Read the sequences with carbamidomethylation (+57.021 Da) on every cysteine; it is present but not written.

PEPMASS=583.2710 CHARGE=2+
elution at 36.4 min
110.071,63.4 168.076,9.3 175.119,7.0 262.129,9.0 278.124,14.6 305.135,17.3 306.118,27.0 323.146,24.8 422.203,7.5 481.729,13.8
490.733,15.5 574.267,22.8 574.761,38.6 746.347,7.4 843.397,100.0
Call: QGHPYYSSAR, 90%
Modified residues: none
Explained intensity: 94%
Protein's organism: Pseudomonas putida
Neutral mass: 1164.527 Da
Annotated peaks: 110.071 imm H; 168.076 b2-18; 175.119 y1; 305.135 b3-18; 306.118 b3-17; 323.146 b3; 422.203 y7^2; 481.729 y8-18^2; 490.733 y8^2; 574.267 p-18^2; 574.761 p-17^2; 746.347 y6; 843.397 y7

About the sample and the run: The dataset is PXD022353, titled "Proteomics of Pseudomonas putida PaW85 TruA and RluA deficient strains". Organism of origin: Pseudomonas putida KT2440. Enzyme: trypsin. Run on LTQ Orbitrap XL.